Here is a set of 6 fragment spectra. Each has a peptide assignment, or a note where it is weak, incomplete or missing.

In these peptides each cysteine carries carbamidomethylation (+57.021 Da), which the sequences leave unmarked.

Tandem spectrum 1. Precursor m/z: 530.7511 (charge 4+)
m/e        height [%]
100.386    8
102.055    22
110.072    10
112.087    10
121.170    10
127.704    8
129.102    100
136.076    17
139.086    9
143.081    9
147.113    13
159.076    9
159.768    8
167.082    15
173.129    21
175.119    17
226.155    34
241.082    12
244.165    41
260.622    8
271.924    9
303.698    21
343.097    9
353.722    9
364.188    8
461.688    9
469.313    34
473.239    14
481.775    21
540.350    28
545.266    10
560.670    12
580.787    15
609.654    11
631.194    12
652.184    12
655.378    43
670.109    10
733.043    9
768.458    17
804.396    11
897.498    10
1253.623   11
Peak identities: -
Leading candidate: no confident match

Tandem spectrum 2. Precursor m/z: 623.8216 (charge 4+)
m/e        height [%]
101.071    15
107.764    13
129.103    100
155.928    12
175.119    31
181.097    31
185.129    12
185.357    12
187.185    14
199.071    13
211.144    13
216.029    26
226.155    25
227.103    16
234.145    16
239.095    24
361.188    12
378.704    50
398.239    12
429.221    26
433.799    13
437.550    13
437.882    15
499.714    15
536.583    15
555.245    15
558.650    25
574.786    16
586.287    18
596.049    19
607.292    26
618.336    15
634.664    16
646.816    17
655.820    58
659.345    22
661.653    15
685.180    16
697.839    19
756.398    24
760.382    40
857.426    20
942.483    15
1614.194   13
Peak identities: -
Leading candidate: unidentified

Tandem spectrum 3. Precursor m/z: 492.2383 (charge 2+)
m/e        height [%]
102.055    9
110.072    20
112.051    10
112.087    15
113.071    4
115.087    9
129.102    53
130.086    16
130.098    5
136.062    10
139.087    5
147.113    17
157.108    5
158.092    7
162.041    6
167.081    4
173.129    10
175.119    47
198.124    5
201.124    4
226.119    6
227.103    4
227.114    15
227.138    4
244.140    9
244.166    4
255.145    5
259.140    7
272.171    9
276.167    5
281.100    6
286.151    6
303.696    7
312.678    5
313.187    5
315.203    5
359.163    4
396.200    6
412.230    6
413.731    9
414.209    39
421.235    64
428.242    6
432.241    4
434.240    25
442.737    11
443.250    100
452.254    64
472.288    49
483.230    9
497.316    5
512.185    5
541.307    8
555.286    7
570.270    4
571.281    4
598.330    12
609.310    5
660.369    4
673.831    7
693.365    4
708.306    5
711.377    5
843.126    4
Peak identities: -
Leading candidate: unknown

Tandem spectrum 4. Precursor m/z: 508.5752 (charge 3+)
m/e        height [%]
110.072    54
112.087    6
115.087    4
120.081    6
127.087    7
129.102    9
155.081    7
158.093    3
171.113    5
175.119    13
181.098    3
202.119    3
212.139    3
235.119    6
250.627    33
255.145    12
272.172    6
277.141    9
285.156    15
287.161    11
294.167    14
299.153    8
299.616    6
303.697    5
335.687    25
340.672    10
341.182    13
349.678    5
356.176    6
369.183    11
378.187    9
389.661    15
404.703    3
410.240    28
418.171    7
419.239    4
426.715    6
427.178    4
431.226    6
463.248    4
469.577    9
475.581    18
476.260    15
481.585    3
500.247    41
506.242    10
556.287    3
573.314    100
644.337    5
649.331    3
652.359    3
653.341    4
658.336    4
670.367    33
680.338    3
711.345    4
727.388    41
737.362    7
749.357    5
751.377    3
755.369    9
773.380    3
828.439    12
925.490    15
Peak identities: -
Leading candidate: no confident match

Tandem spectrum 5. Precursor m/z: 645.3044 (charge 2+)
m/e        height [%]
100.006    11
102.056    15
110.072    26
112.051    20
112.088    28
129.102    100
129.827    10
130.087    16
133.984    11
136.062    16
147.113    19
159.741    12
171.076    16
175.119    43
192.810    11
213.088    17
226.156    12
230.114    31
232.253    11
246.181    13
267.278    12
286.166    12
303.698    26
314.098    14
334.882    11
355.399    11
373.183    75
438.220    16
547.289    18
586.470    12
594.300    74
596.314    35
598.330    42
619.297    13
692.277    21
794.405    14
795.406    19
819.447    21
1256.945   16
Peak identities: -
Leading candidate: no confident match

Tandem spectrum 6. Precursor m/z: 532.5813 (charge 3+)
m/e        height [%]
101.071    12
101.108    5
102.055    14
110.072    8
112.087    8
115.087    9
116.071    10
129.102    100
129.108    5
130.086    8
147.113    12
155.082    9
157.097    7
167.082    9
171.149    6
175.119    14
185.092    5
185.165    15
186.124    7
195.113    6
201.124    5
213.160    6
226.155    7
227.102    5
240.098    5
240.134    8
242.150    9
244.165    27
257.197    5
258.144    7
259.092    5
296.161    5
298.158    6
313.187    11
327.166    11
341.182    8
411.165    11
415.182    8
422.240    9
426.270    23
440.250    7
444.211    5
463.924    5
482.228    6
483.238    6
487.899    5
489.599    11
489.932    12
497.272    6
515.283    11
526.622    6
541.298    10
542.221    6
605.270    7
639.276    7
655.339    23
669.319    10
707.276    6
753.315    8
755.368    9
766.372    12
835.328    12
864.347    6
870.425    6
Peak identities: -
Leading candidate: no confident match

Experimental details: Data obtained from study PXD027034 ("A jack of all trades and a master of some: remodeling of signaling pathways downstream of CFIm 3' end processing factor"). Species sampled: Homo sapiens. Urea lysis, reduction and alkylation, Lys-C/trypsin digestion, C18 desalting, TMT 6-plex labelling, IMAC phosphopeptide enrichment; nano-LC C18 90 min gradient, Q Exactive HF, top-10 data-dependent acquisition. Acquired on Q Exactive HF.